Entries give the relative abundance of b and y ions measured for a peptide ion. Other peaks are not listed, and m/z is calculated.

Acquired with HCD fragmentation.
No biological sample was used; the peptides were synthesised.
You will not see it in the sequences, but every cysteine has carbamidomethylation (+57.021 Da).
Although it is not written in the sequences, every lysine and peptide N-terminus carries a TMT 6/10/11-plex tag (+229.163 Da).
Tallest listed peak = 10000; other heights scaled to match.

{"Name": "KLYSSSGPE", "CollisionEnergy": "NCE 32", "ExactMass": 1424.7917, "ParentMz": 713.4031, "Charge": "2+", "peak_list": {"245.113": [7598, "y2"], "302.135": [2500, "y3"], "389.167": [700, "y4"], "475.807": [1600, "b4^2"], "519.323": [2400, "b5^2"], "562.839": [5000, "b6^2"], "563.231": [500, "y6"], "587.428": [1300, "b1"], "591.350": [10000, "b7^2"], "639.877": [800, "b8^2"], "700.512": [1100, "b2"], "863.576": [900, "b3"], "950.608": [800, "b4"], "1037.640": [1100, "b5"], "1124.672": [1400, "b6"], "1181.693": [2900, "b7"]}}

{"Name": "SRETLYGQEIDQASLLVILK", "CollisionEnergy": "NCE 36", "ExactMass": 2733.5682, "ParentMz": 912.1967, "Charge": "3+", "peak_list": {"376.276": [7798, "y1"], "489.360": [5200, "y2"], "582.814": [1500, "b8^2"], "602.444": [5298, "y3"], "647.335": [4500, "b9^2"], "701.512": [5498, "y4"], "703.878": [1300, "b10^2"], "761.391": [10000, "b11^2"], "814.596": [3201, "y5"], "825.420": [5698, "b12^2"], "860.939": [3799, "b13^2"], "904.455": [5000, "b14^2"], "927.680": [1400, "y6"], "960.997": [2600, "b15^2"], "1014.712": [2300, "y7"], "1017.539": [2000, "b16^2"], "1036.562": [600, "b7"], "1067.073": [800, "b17^2"], "1085.750": [600, "y8"], "1123.615": [600, "b18^2"], "1164.621": [700, "b8"], "1293.664": [1300, "b9"], "1328.835": [600, "y10"], "1521.775": [1000, "b11"]}}

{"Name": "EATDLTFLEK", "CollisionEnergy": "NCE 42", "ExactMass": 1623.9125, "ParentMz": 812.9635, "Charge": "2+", "peak_list": {"359.213": [4500, "b1"], "376.276": [4199, "y1"], "430.250": [2400, "b2"], "505.318": [2200, "y2"], "531.298": [1300, "b3"], "618.402": [1700, "y3"], "646.325": [10000, "b4"], "759.409": [2400, "b5"], "765.471": [1400, "y4"], "860.456": [2500, "b6"], "866.518": [1100, "y5"], "1007.525": [900, "b7"], "1094.630": [300, "y7"], "1120.609": [400, "b8"], "1195.677": [200, "y8"], "1249.651": [200, "b9"], "1266.714": [100, "y9"]}}

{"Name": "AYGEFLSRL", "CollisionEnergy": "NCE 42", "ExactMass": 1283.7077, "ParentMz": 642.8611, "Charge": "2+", "peak_list": {"132.102": [300, "y1"], "288.203": [800, "y2"], "301.207": [5498, "b1"], "375.235": [1100, "y3"], "464.271": [2000, "b2"], "488.319": [500, "y4"], "521.292": [2200, "b3"], "577.314": [1000, "b8^2"], "635.388": [1600, "y5"], "650.335": [10000, "b4"], "764.430": [200, "y6"], "797.403": [5400, "b5"], "821.452": [700, "y7"], "910.487": [900, "b6"], "984.515": [900, "y8"], "997.519": [900, "b7"]}}

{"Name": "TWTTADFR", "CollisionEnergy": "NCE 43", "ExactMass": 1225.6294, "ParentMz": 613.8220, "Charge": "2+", "peak_list": {"175.119": [2700, "y1"], "322.187": [10000, "y2"], "331.218": [1700, "b1"], "437.214": [100, "y3"], "508.251": [100, "y4"], "517.297": [800, "b2"], "618.345": [700, "b3"], "710.347": [200, "y6"], "719.393": [500, "b4"], "790.430": [300, "b5"], "896.426": [200, "y7"], "905.457": [1000, "b6"]}}

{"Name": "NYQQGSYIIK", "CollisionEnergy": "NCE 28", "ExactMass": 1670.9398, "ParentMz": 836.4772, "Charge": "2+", "peak_list": {"344.213": [4900, "b1"], "376.276": [10000, "y1"], "489.360": [5698, "y2"], "507.276": [4099, "b2"], "602.444": [2400, "y3"], "635.335": [4500, "b3"], "763.394": [3899, "b4"], "765.507": [1600, "y4"], "820.415": [1200, "b5"], "852.539": [1300, "y5"], "907.447": [1600, "b6"], "909.561": [4900, "y6"], "1037.619": [2400, "y7"], "1070.510": [2800, "b7"], "1165.678": [2300, "y8"], "1183.594": [4099, "b8"], "1296.679": [4299, "b9"], "1328.741": [1700, "y9"]}}

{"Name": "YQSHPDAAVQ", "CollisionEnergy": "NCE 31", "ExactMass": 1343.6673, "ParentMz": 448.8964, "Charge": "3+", "peak_list": {"147.076": [5000, "y1"], "246.145": [400, "y2"], "373.195": [2100, "b4^2"], "479.235": [4299, "b6^2"], "514.754": [7002, "b7^2"], "521.292": [900, "b2"], "550.272": [10000, "b8^2"], "599.806": [1200, "b9^2"], "600.299": [700, "y6"], "608.324": [1200, "b3"], "745.383": [1801, "b4"]}}

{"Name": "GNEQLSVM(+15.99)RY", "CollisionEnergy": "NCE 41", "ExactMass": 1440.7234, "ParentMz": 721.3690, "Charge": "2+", "peak_list": {"182.081": [400, "y1"], "287.192": [1100, "b1"], "338.182": [1300, "y2"], "401.235": [2000, "b2"], "530.277": [4900, "b3"], "658.336": [10000, "b4"], "771.420": [5400, "b5"], "784.402": [200, "y6"], "858.452": [7002, "b6"], "957.520": [1801, "b7"]}}

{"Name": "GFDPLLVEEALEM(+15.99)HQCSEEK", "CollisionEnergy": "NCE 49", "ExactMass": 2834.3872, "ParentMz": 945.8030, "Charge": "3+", "peak_list": {"287.192": [1400, "b1"], "376.276": [1600, "y1"], "434.260": [1500, "b2"], "505.318": [800, "y2"], "549.287": [10000, "b3"], "634.361": [300, "y3"], "646.340": [2300, "b4"], "721.393": [600, "y4"], "759.424": [5098, "b5"], "872.508": [2800, "b6"], "881.424": [600, "y5"], "971.576": [600, "b7"], "1009.482": [300, "y6"], "1100.619": [400, "b8"], "1229.661": [200, "b9"], "1300.699": [200, "b10"]}}

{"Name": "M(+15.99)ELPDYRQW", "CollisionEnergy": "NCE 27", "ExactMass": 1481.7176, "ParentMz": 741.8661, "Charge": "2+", "peak_list": {"333.156": [200, "y2"], "377.206": [200, "b1"], "489.257": [100, "y3"], "506.248": [500, "b2"], "575.792": [600, "b7^2"], "619.332": [900, "b3"], "639.821": [200, "b8^2"], "652.320": [10000, "y4"], "831.412": [4399, "b5"], "864.400": [800, "y6"], "977.484": [500, "y7"], "994.475": [100, "b6"], "1106.526": [400, "y8"]}}

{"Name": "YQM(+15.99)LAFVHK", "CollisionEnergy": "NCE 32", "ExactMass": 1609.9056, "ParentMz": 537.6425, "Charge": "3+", "peak_list": {"257.171": [6499, "y2^2"], "306.705": [1801, "y3^2"], "376.276": [6001, "y1"], "380.239": [1200, "y4^2"], "393.234": [200, "b1"], "415.758": [500, "y5^2"], "472.300": [200, "y6^2"], "513.335": [10000, "y2"], "521.292": [1400, "b2"], "612.403": [3000, "y3"], "668.328": [2800, "b3"], "759.471": [2200, "y4"], "781.412": [1700, "b4"], "830.509": [700, "y5"], "852.449": [2900, "b5"], "999.517": [2200, "b6"], "1098.586": [900, "b7"]}}

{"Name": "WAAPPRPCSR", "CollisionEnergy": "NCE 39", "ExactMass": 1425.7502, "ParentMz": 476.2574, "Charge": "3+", "peak_list": {"175.119": [3701, "y1"], "260.121": [1100, "y4^2"], "386.698": [400, "y6^2"], "416.250": [2100, "b1"], "422.182": [400, "y3"], "435.224": [2500, "y7^2"], "454.769": [1600, "b6^2"], "470.743": [1100, "y8^2"], "487.287": [7900, "b2"], "506.261": [2900, "y9^2"], "519.234": [6099, "y4"], "558.324": [10000, "b3"], "583.311": [300, "b8^2"], "626.827": [900, "b9^2"], "655.377": [100, "b4"], "772.388": [200, "y6"], "869.441": [300, "y7"]}}